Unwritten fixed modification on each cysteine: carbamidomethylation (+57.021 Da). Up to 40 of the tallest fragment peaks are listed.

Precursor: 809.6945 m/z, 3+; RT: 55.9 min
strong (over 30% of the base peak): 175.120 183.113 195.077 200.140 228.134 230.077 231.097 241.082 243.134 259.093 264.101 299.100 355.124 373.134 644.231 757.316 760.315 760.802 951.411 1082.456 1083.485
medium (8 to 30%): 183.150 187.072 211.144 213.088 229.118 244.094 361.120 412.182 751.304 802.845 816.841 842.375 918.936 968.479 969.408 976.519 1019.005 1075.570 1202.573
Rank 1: EENLSMHQMLDQTLLELNNM with an aluminium ion in place of three protons (+23.958 Da); the site is not settled
Probability correct: 40%
Lower-ranked matches: something unlisted 60%
Observed mass: 2426.062 Da
Interpreted peaks: 200.140 (int(NL-28)), 228.134 (int(NL)), 229.118 (int(LD)), 231.097 (a2), 241.082 (b2-18), 244.094 (int(EN)), 259.093 (b2), 264.101 (y2), 355.124 (b3-18), 361.120 (y3-17), 373.134 (b3), 412.182 (b7-18^2), 644.231 (y5), 757.316 (y6), 951.411 (b8-18), 969.408 (b8), 1082.456 (b9-18)

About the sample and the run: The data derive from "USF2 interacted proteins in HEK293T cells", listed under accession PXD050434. The analysed material came from Homo sapiens. Sample details: strain: HEK293T; material: cells; genotype: overexpression of GFP-USF2; treatment: GFP-Trap pull-down (bait GFP-USF2); extract: GFP-Trap eluate. The peptides result from digestion with trypsin. The peptide ions were fragmented by HCD; the mass spectrometer was Orbitrap Exploris 240.